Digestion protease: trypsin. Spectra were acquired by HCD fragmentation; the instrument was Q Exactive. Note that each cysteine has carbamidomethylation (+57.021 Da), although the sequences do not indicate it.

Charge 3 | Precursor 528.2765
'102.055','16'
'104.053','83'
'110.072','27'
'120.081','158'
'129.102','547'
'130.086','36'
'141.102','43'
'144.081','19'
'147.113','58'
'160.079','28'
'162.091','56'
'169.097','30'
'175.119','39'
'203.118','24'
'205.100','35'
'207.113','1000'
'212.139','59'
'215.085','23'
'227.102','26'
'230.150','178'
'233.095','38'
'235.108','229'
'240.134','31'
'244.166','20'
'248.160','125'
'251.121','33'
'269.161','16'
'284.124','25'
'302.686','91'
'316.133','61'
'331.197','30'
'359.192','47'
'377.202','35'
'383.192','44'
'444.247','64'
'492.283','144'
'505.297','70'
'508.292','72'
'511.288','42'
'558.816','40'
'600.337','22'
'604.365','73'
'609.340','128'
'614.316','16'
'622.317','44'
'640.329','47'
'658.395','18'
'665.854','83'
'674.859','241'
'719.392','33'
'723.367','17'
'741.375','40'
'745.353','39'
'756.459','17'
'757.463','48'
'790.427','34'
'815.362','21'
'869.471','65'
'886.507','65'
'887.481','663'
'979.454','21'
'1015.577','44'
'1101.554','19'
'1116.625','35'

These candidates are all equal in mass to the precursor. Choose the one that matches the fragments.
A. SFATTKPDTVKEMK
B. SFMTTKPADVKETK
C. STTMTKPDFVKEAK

The answer is B, SFMTTKPADVKETK.

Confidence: almost certain, 99%
Identified fragments:
* 147.113 = y1
* 248.160 = y2
* 377.202 = y3
* 505.297 = y4
* 604.365 = y5
* 302.686 = y5^2
* 719.392 = y6
* 790.427 = y7
* 887.481 = y8
* 444.247 = y8^2
* 1015.577 = y9
* 508.292 = y9^2
* 1116.625 = y10
* 558.816 = y10^2
* 609.340 = y11^2
* 674.859 = y12^2
* 235.108 = b2
* 979.454 = b9
* 129.102 = y1-H2O
* 130.086 = y1-NH3
* 230.150 = y2-H2O
* 359.192 = y3-H2O
* 869.471 = y8-H2O
* 600.337 = y11-H2O^2
* 665.854 = y12-H2O^2
* 207.113 = a2
* 141.102 = internal-PA-CO
* 169.097 = internal-PA
* 205.100 = internal-MT-CO
* 215.085 = internal-MT-H2O
* 233.095 = internal-MT
* 284.124 = internal-PAD
* 331.197 = internal-TTK
* 383.192 = internal-PADV
* 511.288 = internal-PADVK
* 640.329 = internal-PADVKE
* 102.055 = imm(E)
* 104.053 = imm(M)
* 120.081 = imm(F)